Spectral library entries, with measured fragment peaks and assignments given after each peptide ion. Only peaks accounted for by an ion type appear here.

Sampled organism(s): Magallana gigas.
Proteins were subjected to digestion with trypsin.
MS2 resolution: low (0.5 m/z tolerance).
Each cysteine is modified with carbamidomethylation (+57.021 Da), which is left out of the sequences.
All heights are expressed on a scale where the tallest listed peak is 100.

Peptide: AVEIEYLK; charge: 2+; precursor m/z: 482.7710
• 143.06=7 a2+
• 147.15=2 y1+
• 171.10=17 b2+
• 260.21=7 y2+
• 300.20=7 b3+
• 397.80=5 y6++
• 413.27=3 b4+
• 423.29=5 y3+
• 447.39=5 y7++
• 473.55=12 prec-H2O++
• 542.23=2 b5+
• 552.27=8 y4+
• 553.21=2 y4+ isotope
• 665.37=25 y5+
• 666.43=6 y5+ isotope
• 776.39=3 y6-H2O+
• 794.41=100 y6+
• 795.37=22 y6+ isotope
• 818.39=5 b7+
Estimated probability: 99%

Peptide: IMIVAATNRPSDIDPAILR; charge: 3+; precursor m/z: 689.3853
• 245.18=12 b2+
• 569.43=35 y5+
• 734.62=40 y13++
• 761.11=12 y14-H2O++
• 770.14=62 y14++
• 796.62=14 y15-H2O++ or b8-H2O+
• 805.65=94 y15++
• 855.15=75 y16++
• 911.73=100 y17++
Estimated probability: 99%

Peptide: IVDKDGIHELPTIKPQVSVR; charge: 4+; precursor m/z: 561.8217
• 440.02=8 b8++
• 619.50=21 y11++
• 639.80=7 y17+++
• 678.36=100 y18+++
• 684.13=19 y12++
• 685.36=38 y6+
• 686.50=11 y6+ isotope
• 711.33=27 y19+++
Estimated probability: 99%

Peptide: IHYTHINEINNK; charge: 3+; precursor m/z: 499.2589
• 251.19=17 b2+
• 383.48=9 b6++
• 422.81=9 y7++
• 440.39=10 b7++
• 461.79=80 y11+++
• 617.29=9 y5+
• 623.50=100 y10++
• 652.27=12 b5+
• 731.34=15 y6+
Estimated probability: 99%

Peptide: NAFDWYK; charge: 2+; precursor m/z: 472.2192
• 158.11=13 a2+
• 186.06=16 b2+
• 310.27=3 y2+
• 333.23=10 b3+
• 463.56=62 prec-H2O++
• 606.34=4 a5+
• 611.27=22 y4+
• 612.30=7 y4+ isotope
• 758.35=100 y5+
• 759.36=31 y5+ isotope
• 829.45=3 y6+
Estimated probability: 99%